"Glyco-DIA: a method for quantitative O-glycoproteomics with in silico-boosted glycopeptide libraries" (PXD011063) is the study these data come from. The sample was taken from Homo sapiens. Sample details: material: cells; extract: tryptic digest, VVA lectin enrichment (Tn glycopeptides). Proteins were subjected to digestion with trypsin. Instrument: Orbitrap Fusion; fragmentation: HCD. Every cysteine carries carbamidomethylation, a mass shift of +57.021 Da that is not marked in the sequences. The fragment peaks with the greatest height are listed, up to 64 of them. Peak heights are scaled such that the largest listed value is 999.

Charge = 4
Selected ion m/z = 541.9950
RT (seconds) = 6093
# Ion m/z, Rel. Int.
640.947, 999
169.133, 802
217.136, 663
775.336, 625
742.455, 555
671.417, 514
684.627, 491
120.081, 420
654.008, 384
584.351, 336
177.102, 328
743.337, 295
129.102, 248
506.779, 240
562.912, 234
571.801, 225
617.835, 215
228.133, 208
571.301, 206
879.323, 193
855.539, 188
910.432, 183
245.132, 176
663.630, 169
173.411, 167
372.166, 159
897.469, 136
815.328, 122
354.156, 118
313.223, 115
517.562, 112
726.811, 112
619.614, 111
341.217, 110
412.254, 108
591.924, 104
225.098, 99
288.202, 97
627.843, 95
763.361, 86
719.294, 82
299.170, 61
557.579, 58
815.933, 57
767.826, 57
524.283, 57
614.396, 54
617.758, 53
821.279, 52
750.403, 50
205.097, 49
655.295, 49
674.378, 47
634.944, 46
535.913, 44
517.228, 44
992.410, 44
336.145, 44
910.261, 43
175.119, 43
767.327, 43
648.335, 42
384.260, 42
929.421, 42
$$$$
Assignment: LMFSHPAFNQLCEHM(ox)MR - low; LMFSHPAFNQLCEHMM(ox)R - low
Positional isomers that this scan does not fully resolve.
Observed mass: 2163.951 Da
Peak assignments (first sequence):
- y15^3, 640.947
- a2, 217.136
- y12^2, 775.336
- y16^3, 684.627
- imm F, 120.081
- y12-CH4SO^2, 743.337
- y13^3, 562.912
- y6, 879.323
- b2, 245.132
- internal FSH, 372.166
- y6-CH4SO, 815.328
- internal FSH-H2O, 354.156
- y11^2, 726.811
- y14^3, 591.924
- y5, 719.294
- y9^2, 617.758
- y5-CH4SO, 655.295
- y12^3, 517.228
- y7, 992.410
- y1, 175.119
Probable second peptide in the scan: GFSDKLDFLEGDQKPLAQR (4+), giving b2 205.097, y5 584.351, b6 648.335, b7 763.361, b8 910.432